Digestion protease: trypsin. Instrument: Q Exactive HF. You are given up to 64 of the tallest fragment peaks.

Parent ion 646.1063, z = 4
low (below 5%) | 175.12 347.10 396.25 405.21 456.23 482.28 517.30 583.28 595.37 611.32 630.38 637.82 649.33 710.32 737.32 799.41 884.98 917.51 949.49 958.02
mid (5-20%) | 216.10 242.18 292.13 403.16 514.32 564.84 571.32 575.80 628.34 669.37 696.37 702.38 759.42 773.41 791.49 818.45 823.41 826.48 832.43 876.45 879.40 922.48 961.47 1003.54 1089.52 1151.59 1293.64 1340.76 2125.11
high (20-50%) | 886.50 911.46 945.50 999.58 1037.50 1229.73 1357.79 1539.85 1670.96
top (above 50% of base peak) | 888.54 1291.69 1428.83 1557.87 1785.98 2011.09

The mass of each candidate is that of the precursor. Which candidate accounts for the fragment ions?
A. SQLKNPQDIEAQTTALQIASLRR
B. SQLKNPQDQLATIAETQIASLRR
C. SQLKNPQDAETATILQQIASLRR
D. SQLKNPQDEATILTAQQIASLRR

Answer: A
The b and y ions that match come to 15 for A, 9 for B, 9 for C and 9 for D.

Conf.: high, 99%
Fragment assignments: y1+ 175.12, b2+ 216.10, b8++ 456.23, y9++ 514.32, y10++ 564.84, b5+ 571.32, y7-NH3+ 826.48, y16-NH3++ 884.98, b8+ 911.46, y11+ 1229.73, y12-NH3+ 1340.76, y12+ 1357.79, y13+ 1428.83, y14-H2O+ 1539.85, y14+ 1557.87, y15+ 1670.96, y16+ 1785.98, y18+ 2011.09, y19+ 2125.11